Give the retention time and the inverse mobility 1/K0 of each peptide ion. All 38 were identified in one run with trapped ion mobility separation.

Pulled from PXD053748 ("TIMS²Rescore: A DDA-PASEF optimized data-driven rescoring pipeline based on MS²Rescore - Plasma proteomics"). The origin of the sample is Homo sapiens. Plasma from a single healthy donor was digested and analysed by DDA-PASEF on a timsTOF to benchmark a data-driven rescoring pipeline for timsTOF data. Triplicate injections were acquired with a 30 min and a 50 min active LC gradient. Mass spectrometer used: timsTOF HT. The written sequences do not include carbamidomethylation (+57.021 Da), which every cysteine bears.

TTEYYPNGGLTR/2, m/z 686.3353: 29.6 min, 1/K0 0.969
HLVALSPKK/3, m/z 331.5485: 12.5 min, 1/K0 0.702
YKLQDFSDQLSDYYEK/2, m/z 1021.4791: 48.3 min, 1/K0 1.185
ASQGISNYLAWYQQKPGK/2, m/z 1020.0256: 47.9 min, 1/K0 1.257
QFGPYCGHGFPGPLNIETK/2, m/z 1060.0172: 48.9 min, 1/K0 1.210
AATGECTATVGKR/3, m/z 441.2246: 6.8 min, 1/K0 0.779
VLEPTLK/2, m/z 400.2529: 27.4 min, 1/K0 0.775
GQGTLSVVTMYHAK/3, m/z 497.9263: 39.0 min, 1/K0 0.720
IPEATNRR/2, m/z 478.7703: 6.3 min, 1/K0 0.837
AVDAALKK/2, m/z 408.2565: 8.2 min, 1/K0 0.763
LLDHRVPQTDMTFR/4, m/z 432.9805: 37.7 min, 1/K0 0.724
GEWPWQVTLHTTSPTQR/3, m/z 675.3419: 49.6 min, 1/K0 0.863
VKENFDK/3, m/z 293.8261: 6.7 min, 1/K0 0.660
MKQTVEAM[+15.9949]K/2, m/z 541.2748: 6.0 min, 1/K0 0.860
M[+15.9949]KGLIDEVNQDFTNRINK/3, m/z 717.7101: 46.5 min, 1/K0 0.911
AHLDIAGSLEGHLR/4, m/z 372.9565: 44.5 min, 1/K0 0.756
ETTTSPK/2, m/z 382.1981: 8.2 min, 1/K0 0.717
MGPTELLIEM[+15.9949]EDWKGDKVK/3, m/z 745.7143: 47.7 min, 1/K0 1.000
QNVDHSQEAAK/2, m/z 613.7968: 2.9 min, 1/K0 0.949
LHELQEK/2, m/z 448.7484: 7.2 min, 1/K0 0.856
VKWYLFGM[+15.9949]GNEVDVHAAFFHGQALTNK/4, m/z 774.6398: 50.5 min, 1/K0 1.000
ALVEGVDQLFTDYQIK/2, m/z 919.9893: 51.6 min, 1/K0 1.143
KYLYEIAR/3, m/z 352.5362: 29.6 min, 1/K0 0.724
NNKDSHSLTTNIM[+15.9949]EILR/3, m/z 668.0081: 47.9 min, 1/K0 0.863
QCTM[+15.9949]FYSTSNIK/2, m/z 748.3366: 30.3 min, 1/K0 1.009
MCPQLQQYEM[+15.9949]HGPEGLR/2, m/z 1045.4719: 39.2 min, 1/K0 1.192
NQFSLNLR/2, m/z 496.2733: 43.7 min, 1/K0 0.851
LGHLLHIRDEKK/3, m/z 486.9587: 14.4 min, 1/K0 0.764
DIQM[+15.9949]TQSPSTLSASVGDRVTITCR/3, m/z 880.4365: 45.5 min, 1/K0 1.085
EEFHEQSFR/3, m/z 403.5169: 18.9 min, 1/K0 0.785
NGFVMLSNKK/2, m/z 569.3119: 27.7 min, 1/K0 0.907
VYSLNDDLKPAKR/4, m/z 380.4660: 26.1 min, 1/K0 0.729
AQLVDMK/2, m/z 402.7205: 22.8 min, 1/K0 0.774
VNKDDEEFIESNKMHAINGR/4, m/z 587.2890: 29.6 min, 1/K0 0.881
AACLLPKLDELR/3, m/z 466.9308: 48.2 min, 1/K0 0.820
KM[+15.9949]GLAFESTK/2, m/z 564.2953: 16.8 min, 1/K0 0.895
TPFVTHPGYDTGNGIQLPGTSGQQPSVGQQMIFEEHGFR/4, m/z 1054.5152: 50.0 min, 1/K0 0.978
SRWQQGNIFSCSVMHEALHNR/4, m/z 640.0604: 45.9 min, 1/K0 0.907